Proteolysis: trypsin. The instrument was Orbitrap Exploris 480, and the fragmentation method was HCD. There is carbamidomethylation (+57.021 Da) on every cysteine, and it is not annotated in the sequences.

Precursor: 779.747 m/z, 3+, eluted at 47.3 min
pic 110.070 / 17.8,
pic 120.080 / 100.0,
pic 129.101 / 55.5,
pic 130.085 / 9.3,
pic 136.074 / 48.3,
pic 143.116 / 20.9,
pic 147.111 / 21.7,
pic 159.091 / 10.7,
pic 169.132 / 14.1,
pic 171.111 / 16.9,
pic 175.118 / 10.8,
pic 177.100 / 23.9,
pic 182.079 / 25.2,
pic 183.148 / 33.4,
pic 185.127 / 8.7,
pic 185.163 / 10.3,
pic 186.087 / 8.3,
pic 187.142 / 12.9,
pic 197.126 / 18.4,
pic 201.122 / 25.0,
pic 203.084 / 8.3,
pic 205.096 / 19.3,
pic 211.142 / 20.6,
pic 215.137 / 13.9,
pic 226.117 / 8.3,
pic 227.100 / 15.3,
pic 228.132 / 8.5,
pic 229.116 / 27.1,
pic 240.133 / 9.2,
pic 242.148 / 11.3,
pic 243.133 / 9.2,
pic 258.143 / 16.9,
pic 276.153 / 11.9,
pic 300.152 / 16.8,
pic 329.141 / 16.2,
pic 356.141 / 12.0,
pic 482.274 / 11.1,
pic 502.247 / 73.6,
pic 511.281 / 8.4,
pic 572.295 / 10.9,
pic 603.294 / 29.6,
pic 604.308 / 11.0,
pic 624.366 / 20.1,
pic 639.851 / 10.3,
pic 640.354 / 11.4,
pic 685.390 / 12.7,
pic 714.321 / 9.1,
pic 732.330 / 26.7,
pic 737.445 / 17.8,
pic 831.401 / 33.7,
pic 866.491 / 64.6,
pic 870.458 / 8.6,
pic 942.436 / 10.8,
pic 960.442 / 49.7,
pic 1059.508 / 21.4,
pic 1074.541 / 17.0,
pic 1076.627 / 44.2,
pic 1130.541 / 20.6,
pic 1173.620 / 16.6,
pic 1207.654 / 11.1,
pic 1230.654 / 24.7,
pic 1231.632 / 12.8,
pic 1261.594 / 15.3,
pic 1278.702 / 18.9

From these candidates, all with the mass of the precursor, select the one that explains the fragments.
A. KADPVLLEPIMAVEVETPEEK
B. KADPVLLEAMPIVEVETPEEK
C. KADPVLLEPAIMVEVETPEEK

A

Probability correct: 0.99
Fragment assignments:
| m/z | ion |
|---|---|
| 147.111 | y1+ |
| 276.153 | y2+ |
| 502.247 | y4+ |
| 603.294 | y5+ |
| 732.330 | y6+ |
| 831.401 | y7+ |
| 960.442 | y8+ |
| 1059.508 | y9+ |
| 1130.541 | y10+ |
| 1261.594 | y11+ |
| 511.281 | b5+ |
| 624.366 | b6+ |
| 737.445 | b7+ |
| 866.491 | b8+ |
| 482.274 | b9++ |
| 1076.627 | b10+ |
| 1207.654 | b11+ |
| 1278.702 | b12+ |
| 639.851 | b12++ |
| 129.101 | y1-H2O+ |
| 130.085 | y1-NH3+ |
| 258.143 | y2-H2O+ |
| 714.321 | y6-H2O+ |
| 942.436 | y8-H2O+ |
| 143.116 | internal AV-CO |
| 169.132 | internal PV-CO |
| 171.111 | internal AV |
| 183.148 | internal PI-CO |
| 197.126 | internal PV |
| 201.122 | internal VE-CO |
| 203.084 | internal MA |
| 211.142 | internal PI |
| 215.137 | internal LE-CO |
| 227.100 | internal EP |
| 229.116 | internal VE |
| 243.133 | internal LE |
| 300.152 | internal AVE |
| 356.141 | internal PEE |
| 640.354 | b12++ isotope |